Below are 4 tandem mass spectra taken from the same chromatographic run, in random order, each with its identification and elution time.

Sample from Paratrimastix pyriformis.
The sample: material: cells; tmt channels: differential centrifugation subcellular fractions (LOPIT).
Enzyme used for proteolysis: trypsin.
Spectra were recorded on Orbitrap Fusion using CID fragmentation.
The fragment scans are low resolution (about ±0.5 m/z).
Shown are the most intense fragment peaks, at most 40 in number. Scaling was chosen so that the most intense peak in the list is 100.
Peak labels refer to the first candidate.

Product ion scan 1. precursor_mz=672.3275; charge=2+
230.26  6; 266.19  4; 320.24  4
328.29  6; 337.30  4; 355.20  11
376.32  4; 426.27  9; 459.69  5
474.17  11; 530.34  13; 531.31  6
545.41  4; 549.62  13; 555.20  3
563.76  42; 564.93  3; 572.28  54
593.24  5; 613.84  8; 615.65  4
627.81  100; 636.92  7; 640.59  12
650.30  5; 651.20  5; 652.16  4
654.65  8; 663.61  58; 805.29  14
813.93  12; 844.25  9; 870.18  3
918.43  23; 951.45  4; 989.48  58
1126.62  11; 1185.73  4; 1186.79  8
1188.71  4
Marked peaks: y3 +HQA = 355.20; y4 +A = 426.27; b2 +(tmt)-ED = 474.17; b3 +A = 545.41; b5 +EM = 805.29; b6 +I = 918.43; b7 +A = 989.48; b8 +H = 1126.62; b8++ = 563.76; b9++ +Q = 627.81; y3-H2O = 337.30; precursor-H2O++ = 663.61
First choice: (tmt)-EDAEMIAHQA
Posterior probability: 0.99
RT: 66.3 min

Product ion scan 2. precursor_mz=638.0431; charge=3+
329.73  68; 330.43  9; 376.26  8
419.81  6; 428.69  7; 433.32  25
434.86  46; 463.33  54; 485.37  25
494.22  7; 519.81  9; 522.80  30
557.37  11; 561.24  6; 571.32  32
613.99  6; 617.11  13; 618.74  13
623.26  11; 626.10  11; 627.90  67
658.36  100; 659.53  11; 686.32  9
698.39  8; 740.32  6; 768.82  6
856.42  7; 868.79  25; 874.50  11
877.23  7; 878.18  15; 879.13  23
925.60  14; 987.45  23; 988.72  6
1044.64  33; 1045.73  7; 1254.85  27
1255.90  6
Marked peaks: y1 +K(tmt) = 376.26; y2 +G = 433.32; y3 +Q = 561.24; y4 +P = 658.36; y4++ = 329.73; y6 +PL = 868.79; y6++ = 434.86; y7 +G = 925.60; y7++ = 463.33; y8++ +L = 519.81; y10++ +ST = 613.99; b3 +(tmt)-EVV = 557.37; b4 +E = 686.32; b6 +ST = 874.50; b7 +L = 987.45; b7++ = 494.22; b8 +G = 1044.64; b8++ = 522.80; b9++ +P = 571.32; b10 +L = 1254.85; b10++ = 627.90; b12++ +PQ = 740.32; b6-H2O = 856.42; b7-H2O++ = 485.37; y4 isotope = 659.53; b8 isotope = 1045.73; b10 isotope = 1255.90
First choice: (tmt)-EVVESTLGPLPQGK(tmt)
Posterior probability: 0.99
RT: 102.6 min

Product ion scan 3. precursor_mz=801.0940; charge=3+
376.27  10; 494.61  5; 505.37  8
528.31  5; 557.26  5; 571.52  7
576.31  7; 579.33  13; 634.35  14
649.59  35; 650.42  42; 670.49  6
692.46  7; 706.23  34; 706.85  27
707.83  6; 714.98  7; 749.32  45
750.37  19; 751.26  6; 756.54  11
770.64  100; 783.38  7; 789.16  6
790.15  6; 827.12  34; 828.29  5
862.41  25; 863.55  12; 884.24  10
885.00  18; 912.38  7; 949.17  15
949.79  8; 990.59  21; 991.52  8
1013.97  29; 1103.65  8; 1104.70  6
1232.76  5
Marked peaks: y1 +K(tmt) = 376.27; y2 +E = 505.37; y3 +E = 634.35; y4 +D = 749.32; y5 +I = 862.41; y6 +Q = 990.59; y7 +I = 1103.65; y8 +E = 1232.76; b3 +(tmt)-IVH = 579.33; b9++ = 649.59; b10++ +I = 706.23; b11++ +Q = 770.64; b12++ +I = 827.12; b13++ +D = 884.24; b14++ +E = 949.17; b15++ +E = 1013.97; b8-H2O++ = 576.31; y4 isotope = 750.37; y6 isotope = 991.52; y7 isotope = 1104.70
First choice: (tmt)-IVHPDNTYEIQIDEEK(tmt)
Posterior probability: 0.99
RT: 95.2 min

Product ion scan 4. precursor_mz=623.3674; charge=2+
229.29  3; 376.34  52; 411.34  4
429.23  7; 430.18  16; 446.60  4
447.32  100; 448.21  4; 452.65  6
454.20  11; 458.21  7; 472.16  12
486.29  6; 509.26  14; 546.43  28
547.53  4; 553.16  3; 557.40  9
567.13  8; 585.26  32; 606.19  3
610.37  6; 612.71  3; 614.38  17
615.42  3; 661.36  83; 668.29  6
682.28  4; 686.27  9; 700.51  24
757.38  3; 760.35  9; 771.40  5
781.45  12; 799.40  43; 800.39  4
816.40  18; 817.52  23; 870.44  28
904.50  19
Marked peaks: y1 +K(tmt) = 376.34; y2 +A = 447.32; y3 +V = 546.43; y4 +D = 661.36; y5 +V = 760.35; y6 +G = 817.52; y7 +S = 904.50; y8++ +I = 509.26; b4 = 429.23; b5 +G = 486.29; b6 +V = 585.26; b8 +DV = 799.40; b9 +A = 870.44; y2-NH3 = 430.18; b4-H2O = 411.34; b7-H2O = 682.28; b8-H2O = 781.45; a5 = 458.21; a8 = 771.40; precursor-H2O++ = 614.38; y2 isotope = 448.21; y3 isotope = 547.53
First choice: IDISGVDVAK(tmt)
Posterior probability: 0.99
RT: 91.9 min